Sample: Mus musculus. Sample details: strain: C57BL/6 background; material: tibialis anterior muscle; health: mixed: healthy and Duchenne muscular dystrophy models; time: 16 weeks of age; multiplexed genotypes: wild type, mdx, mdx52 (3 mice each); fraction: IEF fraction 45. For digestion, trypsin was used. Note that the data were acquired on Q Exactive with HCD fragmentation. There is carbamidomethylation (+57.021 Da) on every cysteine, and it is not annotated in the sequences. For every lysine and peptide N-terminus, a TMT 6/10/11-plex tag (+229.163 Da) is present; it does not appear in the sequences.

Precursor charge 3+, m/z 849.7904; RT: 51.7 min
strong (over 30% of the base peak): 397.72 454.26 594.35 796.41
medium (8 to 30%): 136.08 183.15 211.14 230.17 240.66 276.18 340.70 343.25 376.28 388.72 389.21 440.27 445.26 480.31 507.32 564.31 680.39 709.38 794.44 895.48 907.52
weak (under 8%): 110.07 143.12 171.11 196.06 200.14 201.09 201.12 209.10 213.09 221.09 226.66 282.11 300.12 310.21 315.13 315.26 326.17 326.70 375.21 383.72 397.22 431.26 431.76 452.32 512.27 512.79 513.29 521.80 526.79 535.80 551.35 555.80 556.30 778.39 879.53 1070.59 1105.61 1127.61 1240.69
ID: IHAENLYGISDPLVSDSMK
Confidence in the match: 99%
Also possible: none
Modifications: only the fixed ones
Elemental formula: C107[13C]8H185N25[15N]2O35S
Calculated mass: 2546.3456 Da
Error: +1.5 ppm
Share of listed intensity explained: 90%
Bond coverage: 16 of 18
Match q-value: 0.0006
Source protein: Titin (Ttn, A2ASS6)
Protein positions: 18775-18793
Organism: Mus musculus
Precursor neutral mass: 2546.349 Da
Identified fragments: 397.72 -> b5++, 454.26 -> b6++, 594.35 -> y3, 796.41 -> y5, 230.17 -> cleaved tag, 183.15 -> int. PL-CO, 376.28 -> y1, 480.31 -> b2, 211.14 -> int. PL, 564.31 -> b8++, 794.44 -> b5, 340.70 -> b4++, 136.08 -> imm Y, 895.48 -> y6, 907.52 -> b6, 343.25 -> b1, 240.66 -> b2++, 507.32 -> y2, 389.21 -> b5-NH3++, 709.38 -> y4, 445.26 -> b6-H2O++, 388.72 -> b5-H2O++, 276.18 -> b3++, 680.39 -> b4, 551.35 -> b3, 315.26 -> a1, 143.12 -> int. GI-CO, 1105.61 -> y8, 1127.61 -> b8, 535.80 -> b7++, 110.07 -> imm H, 879.53 -> a6, 315.13 -> int. AEN, 452.32 -> a2, 326.17 -> int. DPL, 1070.59 -> b7, 310.21 -> int. PLV, 171.11 -> int. GI, 526.79 -> b7-H2O++, 778.39 -> y5-H2O, 300.12 -> int. SDP, 556.30 -> b8-NH3++ M+1, 555.80 -> b8-NH3++, 221.09 -> int. YG, 209.10 -> int. HA, 512.27 -> int. PLVSD, 1240.69 -> b9, 201.12 -> int. IS, 201.09 -> int. AE, 282.11 -> int. SDP-H2O, 213.09 -> int. DP